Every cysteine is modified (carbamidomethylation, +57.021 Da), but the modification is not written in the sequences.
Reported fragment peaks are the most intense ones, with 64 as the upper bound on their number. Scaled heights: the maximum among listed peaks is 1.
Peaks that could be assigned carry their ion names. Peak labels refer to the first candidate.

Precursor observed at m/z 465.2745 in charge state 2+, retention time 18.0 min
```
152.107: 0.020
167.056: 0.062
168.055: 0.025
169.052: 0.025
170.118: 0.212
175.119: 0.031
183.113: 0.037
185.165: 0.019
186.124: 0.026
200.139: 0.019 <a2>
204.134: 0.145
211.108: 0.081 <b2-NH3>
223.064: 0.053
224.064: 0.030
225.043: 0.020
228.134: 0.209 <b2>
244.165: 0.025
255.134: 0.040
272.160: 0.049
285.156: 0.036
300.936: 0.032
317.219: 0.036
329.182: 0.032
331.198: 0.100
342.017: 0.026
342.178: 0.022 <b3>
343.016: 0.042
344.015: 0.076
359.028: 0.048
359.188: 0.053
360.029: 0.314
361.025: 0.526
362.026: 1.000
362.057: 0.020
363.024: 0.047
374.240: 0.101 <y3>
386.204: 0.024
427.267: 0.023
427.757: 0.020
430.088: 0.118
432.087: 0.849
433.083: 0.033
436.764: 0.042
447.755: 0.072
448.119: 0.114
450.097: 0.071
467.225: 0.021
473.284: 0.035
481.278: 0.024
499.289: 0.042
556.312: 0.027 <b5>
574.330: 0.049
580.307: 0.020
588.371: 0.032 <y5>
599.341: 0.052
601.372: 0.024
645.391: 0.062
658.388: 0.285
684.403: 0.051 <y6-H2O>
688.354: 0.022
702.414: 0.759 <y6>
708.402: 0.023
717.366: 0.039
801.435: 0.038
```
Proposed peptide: QVNITVQK
Estimated confidence: low, 55%
Next best: n/a

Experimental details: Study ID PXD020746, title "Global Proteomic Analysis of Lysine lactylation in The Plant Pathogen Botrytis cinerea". The sample: organism: Botrytis cinerea; strain: B05.10; material: mycelium; genotype: wild type; medium: YEPD; extract: anti-lactyllysine enriched tryptic peptides. The proteins had been digested by trypsin. The fragmentation method was HCD, and the measurements were made on Q Exactive HF.